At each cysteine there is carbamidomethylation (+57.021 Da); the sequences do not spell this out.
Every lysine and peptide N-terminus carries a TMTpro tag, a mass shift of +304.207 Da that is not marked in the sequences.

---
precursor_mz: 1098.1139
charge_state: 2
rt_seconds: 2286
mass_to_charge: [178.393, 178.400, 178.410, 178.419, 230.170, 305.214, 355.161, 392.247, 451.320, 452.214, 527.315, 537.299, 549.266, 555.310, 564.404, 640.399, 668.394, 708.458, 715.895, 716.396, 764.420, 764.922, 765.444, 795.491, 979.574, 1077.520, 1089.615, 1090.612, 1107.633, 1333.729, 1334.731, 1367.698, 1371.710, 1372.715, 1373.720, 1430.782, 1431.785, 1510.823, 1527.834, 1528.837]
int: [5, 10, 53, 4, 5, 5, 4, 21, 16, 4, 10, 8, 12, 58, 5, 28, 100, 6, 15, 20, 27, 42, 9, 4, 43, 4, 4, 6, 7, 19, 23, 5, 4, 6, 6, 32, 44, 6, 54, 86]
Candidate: SYLPPPEQPSSGSLK (firm)
Theoretical neutral mass: 2194.2131 Da
Intensity explained: 86%
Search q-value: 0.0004
Source protein: RNA-binding protein 26 (RBM26, Q5T8P6)
Position in protein: 80-94
Taxon: Homo sapiens
Measured neutral mass: 2194.213 Da
Order taken from the database: P6-E7, P9-S10, G12-S13
Fragment ions: y1 451.320; y2 564.404; y4 708.458; y5 795.491; y7 979.574; y8 1107.633; y10 1333.729; y11 1430.782; y11 2+ 715.895; y12 1527.834; y12 2+ 764.420; b1 392.247; b2 555.310; b3 668.394; b4 765.444; y8-NH3 1090.612; b2-H2O 537.299; a2 527.315; a3 640.399; internal PEQ 355.161; internal PPEQ 452.214; internal PPPEQ 549.266; intact tag 305.214; y11 2+ iso1 716.396; y12 2+ iso1 764.922; y10 iso1 1334.731; y11 iso1 1431.785; y12 iso1 1528.837

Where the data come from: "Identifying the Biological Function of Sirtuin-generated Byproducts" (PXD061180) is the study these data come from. Sample species: Homo sapiens. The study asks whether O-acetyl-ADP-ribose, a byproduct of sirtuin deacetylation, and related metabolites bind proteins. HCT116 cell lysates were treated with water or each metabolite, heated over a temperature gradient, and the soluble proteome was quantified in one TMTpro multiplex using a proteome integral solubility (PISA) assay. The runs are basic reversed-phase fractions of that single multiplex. Sample details: strain: HCT116; material: cell lysate; extract: soluble fraction after 48-58 °C heat gradient; multiplexed treatments: water control, O-acetyl-ADP-ribose, ADP-ribose, nicotinamide, NAD, AMP (1 mM each). Protein digestion was performed with trypsin. Tandem mass spectra were obtained on Orbitrap Fusion Lumos by means of HCD fragmentation.